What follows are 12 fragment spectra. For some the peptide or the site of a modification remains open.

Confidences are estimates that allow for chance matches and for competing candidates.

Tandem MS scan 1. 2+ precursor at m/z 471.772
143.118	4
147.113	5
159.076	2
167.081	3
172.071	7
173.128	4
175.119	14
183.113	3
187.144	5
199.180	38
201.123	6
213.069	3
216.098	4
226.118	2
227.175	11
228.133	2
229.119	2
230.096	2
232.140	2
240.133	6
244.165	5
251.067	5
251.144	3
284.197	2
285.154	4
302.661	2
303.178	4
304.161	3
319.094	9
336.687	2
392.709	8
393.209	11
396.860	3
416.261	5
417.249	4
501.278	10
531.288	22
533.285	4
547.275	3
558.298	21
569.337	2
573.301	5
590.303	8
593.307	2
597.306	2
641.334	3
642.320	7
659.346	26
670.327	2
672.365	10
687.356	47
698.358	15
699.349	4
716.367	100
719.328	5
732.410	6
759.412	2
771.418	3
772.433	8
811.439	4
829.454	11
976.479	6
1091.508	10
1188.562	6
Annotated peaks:
175.12: y1
232.14: y2
303.18: y3
501.28: y5
251.14: y5^2
558.30: y6
659.35: y7
716.37: y8
829.45: y9
227.18: b2
284.20: b3
641.33: y7-18
642.32: y7-17
698.36: y8-18
811.44: y9-18
199.18: a2
159.08: internal GT
216.10: internal GTG
Rank 1: LLGTGPTAGR, probability 0.99
Protein's organism: Homo sapiens

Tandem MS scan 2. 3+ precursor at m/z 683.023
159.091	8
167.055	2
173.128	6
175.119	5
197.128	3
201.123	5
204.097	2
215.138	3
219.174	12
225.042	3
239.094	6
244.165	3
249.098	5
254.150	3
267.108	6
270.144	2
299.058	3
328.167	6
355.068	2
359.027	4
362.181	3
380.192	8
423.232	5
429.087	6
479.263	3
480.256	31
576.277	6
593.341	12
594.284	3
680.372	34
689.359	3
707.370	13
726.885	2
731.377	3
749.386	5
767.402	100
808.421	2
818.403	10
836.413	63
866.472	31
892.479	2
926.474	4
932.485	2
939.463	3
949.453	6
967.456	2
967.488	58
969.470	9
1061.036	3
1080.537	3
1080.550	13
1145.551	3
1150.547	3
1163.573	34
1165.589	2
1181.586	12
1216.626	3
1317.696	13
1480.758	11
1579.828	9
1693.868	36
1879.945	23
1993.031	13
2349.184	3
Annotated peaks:
175.12: y1
423.23: y3
480.26: y4
593.34: y5
680.37: y6
767.40: y7
866.47: y8
267.11: b2
380.19: b3
479.26: b4
594.28: b5
707.37: b6
836.41: b7
967.46: b8
1080.54: b9
1181.59: b10
749.39: y7-18
249.10: b2-18
362.18: b3-18
576.28: b5-18
689.36: b6-18
818.40: b7-18
1163.57: b10-18
808.42: a7
939.46: a8
173.13: internal TV-28
197.13: internal LT-18
201.12: internal TV
215.14: internal LT
Rank 1: EHIVDLEMLTVSSIGTFR, probability 0.99
Protein's organism: Homo sapiens

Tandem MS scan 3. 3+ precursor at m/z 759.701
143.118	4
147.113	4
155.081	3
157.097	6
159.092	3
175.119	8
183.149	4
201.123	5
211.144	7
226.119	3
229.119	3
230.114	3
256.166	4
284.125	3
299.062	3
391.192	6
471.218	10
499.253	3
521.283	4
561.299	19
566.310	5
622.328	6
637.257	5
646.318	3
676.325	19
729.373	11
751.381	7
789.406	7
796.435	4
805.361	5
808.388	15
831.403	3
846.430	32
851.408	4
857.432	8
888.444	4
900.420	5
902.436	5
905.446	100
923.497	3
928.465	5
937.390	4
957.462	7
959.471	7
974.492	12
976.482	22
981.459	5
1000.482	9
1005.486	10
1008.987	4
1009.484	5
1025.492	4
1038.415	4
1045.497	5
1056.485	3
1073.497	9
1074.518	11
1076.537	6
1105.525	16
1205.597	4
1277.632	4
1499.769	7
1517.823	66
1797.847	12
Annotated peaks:
175.12: y1
521.28: y4
622.33: y5
751.38: y6
808.39: y7
905.45: y8
976.48: y9
1105.53: y10
1025.49: y21^2
499.25: b6
646.32: b7
831.40: b10
902.44: b11
959.47: b12
1073.50: b13
981.46: y20-17^2
1045.50: y22-17^2
1056.49: b13-17
143.12: a2
226.12: internal APG
284.13: internal PGE
Rank 1: GLGAAEFGGAAGNVEAPGETFAQR, probability 0.99
Protein's organism: Homo sapiens

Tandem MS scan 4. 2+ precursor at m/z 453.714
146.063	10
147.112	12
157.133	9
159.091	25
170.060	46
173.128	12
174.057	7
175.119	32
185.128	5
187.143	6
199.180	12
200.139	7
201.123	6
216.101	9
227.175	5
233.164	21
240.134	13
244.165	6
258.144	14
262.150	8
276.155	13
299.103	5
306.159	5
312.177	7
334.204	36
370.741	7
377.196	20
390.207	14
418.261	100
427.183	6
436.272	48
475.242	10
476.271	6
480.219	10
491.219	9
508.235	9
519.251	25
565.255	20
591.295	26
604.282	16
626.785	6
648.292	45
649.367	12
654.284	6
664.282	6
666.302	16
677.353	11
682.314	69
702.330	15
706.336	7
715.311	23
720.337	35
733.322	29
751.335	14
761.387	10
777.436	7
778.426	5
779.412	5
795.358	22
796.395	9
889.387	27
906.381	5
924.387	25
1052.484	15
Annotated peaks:
147.11: y1
276.16: y2
476.27: y4
591.30: y5
720.34: y6
258.14: y2-18
702.33: y6-18
159.09: imm. W
Rank 1: WEDTVEK, probability 0.90
Protein's organism: Homo sapiens

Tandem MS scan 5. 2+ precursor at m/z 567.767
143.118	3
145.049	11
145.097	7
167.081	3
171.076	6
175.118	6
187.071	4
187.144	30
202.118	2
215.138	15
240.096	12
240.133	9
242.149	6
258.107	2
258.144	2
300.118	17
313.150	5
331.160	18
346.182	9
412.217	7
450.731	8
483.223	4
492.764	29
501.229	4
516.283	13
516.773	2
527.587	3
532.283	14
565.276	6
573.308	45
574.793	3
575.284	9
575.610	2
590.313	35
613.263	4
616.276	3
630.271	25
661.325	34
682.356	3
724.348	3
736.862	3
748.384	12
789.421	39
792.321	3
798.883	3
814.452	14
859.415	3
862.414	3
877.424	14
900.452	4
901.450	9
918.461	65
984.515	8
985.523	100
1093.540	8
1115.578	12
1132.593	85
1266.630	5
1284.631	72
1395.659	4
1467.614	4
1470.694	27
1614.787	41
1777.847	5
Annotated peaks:
590.31: y6
346.18: y7^2
748.38: y8
877.42: y9
258.11: b2
859.42: y9-18
240.10: b2-18
Rank 1: EQEGTPSASTK, probability 0.90
Protein's organism: Homo sapiens

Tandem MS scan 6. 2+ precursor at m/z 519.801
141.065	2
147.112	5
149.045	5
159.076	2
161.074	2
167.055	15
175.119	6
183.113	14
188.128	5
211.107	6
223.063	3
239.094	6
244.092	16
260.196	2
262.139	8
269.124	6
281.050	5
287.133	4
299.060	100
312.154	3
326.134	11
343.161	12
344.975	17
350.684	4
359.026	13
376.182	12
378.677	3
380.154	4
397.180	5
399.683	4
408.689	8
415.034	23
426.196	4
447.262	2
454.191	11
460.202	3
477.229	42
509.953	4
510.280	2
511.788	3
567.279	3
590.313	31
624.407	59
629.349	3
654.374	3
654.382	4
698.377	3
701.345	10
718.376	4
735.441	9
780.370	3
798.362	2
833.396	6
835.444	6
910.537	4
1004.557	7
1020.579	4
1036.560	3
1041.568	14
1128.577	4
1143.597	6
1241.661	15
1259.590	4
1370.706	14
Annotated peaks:
147.11: y1
260.20: y2
624.41: y6
910.54: y9
287.13: b4
735.44: y7-17
269.12: b4-18
397.18: b5-18
Rank 1: GAGTQPGPLLK, probability 0.99
Protein's organism: Homo sapiens

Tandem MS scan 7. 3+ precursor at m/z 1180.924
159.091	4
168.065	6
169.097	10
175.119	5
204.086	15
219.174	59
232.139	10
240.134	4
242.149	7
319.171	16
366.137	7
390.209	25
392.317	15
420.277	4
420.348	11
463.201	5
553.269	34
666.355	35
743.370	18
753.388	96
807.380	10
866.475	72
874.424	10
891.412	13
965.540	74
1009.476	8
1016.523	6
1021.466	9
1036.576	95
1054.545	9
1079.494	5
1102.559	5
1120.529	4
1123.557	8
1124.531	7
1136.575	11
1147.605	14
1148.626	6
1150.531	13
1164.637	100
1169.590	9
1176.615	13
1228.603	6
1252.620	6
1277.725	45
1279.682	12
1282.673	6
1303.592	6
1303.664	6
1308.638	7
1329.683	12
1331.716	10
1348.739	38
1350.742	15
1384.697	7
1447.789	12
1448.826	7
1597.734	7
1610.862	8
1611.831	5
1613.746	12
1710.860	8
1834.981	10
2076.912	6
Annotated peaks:
175.12: y1
232.14: y2
319.17: y3
390.21: y4
553.27: y5
666.36: y6
753.39: y7
866.48: y8
965.54: y9
1036.58: y10
1164.64: y11
1277.73: y12
1348.74: y13
1147.61: y11-17
1331.72: y13-17
240.13: b2-18
1597.73: b13-18
2076.91: b17-17
169.10: internal PA
242.15: internal QI
Rank 1: EKMTQIM(ox)FETFNVPAM(ox)YVAIQAVLSLYASGR, probability 0.55 / EKM(ox)TQIMFETFNVPAM(ox)YVAIQAVLSLYASGR, probability 0.20 / EKM(ox)TQIM(ox)FETFNVPAMYVAIQAVLSLYASGR, probability 0.15

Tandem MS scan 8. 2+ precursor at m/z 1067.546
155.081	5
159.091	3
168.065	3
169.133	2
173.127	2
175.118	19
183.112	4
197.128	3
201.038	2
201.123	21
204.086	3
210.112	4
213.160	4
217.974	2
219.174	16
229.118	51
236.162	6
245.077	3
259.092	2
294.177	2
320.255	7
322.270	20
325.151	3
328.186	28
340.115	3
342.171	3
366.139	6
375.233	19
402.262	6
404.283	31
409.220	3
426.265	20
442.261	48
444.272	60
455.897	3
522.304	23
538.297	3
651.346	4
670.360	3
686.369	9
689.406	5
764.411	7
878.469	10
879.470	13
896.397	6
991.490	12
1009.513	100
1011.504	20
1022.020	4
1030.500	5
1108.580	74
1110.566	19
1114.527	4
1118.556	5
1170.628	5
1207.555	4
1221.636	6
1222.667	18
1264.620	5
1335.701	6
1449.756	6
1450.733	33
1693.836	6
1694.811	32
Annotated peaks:
175.12: y1
375.23: y3
522.30: y4
651.35: y5
878.47: y7
1009.51: y8
1108.58: y9
1335.70: y11
1449.76: y12
1693.84: y14
229.12: b2
328.19: b3
991.49: y8-18
896.40: b8-17
201.12: a2
213.16: internal VL
245.08: internal DE
Rank 1: VEVLDENNLVMNLEFSIR, probability 0.99
Protein's organism: Homo sapiens

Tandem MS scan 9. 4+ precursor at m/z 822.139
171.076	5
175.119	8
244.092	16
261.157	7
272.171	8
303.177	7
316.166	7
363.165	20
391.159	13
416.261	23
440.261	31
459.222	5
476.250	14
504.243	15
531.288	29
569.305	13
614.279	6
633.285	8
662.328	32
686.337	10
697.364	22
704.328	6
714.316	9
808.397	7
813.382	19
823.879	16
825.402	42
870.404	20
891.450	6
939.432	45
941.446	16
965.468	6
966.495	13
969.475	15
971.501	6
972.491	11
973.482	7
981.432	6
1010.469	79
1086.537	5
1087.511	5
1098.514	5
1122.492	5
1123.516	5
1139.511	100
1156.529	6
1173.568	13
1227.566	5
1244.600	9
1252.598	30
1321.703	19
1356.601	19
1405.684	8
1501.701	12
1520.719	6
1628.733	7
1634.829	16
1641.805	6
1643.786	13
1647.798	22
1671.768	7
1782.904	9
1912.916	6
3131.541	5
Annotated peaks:
175.12: y1
272.17: y2
440.26: y4
569.31: y5
697.36: y6
972.49: y8
1086.54: y9
1173.57: y10
1244.60: y11
1501.70: y14
965.47: y18^2
714.32: b6
813.38: b7
870.40: b8
969.48: b9
1098.51: b10
1227.57: b11
614.28: b11^2
1356.60: b12
1671.77: b15
1912.92: b18
808.40: y7-17
1156.53: y10-17
316.17: internal PFA
Rank 1: QRDQGEVGVEEEPFALGAEASNFQQEPAPR, probability 0.98
Protein's organism: Homo sapiens

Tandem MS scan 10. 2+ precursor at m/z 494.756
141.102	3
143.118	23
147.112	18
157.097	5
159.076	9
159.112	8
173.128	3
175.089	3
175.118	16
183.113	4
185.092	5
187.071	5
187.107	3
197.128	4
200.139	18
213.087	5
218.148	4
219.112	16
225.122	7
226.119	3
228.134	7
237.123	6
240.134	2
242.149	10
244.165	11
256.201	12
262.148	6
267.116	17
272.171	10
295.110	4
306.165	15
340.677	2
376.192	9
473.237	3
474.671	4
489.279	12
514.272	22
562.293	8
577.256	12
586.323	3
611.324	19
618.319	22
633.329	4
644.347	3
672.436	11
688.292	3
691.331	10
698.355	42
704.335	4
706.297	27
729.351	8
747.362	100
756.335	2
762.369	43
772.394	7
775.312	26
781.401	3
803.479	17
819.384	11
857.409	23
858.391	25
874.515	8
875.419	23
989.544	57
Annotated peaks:
175.12: y1
262.15: y2
376.19: y3
489.28: y4
618.32: y5
747.36: y6
875.42: y7
242.15: b2
729.35: y6-18
857.41: y7-18
858.39: y7-17
225.12: b2-17
Rank 1: IQEELNSR, probability 0.99
Protein's organism: Homo sapiens

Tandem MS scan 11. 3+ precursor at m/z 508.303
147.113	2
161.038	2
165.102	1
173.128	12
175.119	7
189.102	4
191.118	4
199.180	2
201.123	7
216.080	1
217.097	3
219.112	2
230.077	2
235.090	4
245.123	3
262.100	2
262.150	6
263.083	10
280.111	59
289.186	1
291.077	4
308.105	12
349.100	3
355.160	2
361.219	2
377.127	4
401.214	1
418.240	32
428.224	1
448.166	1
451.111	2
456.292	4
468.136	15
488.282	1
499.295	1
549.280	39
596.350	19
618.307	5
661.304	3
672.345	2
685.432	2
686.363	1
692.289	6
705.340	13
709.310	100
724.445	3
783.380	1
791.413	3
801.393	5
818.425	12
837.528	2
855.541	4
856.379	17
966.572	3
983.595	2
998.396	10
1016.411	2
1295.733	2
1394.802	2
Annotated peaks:
175.12: y1
499.30: y4
596.35: y5
724.45: y6
837.53: y7
1295.73: y11
1394.80: y12
686.36: b6
Rank 1: KVESELIKPINPR, probability 0.90
Protein's organism: Homo sapiens

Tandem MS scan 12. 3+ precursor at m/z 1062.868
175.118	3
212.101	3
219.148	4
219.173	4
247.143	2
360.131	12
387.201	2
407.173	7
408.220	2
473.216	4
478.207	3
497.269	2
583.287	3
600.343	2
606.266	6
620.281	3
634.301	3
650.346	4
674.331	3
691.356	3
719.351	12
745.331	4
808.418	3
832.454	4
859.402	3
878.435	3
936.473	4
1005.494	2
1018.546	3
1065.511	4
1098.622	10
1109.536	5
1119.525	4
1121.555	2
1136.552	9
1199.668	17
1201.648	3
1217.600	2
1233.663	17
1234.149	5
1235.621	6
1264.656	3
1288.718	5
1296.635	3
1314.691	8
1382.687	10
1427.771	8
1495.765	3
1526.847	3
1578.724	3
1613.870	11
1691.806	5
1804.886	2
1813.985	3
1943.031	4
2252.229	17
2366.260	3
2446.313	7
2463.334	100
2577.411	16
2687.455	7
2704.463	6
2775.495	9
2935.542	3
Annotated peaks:
175.12: y1
808.42: y6
936.47: y7
1065.51: y8
1136.55: y9
1235.62: y10
1382.69: y11
1495.77: y12
1109.54: b10
1578.72: b14
1691.81: b15
1804.89: b16
1119.53: y9-17
1217.60: y10-18
Rank 1: QAM(ox)LGQVHEVPEGWLIFVAEQEELYVR, probability 0.90
Protein's organism: Homo sapiens

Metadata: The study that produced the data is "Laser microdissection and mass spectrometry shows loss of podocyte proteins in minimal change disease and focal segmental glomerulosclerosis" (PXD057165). The analysed material came from Homo sapiens. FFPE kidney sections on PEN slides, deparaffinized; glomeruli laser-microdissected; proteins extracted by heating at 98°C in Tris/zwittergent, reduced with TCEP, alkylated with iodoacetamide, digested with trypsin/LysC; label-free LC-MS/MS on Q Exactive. Protein digestion was performed with trypsin. The mass spectrometer used for acquisition was Q Exactive.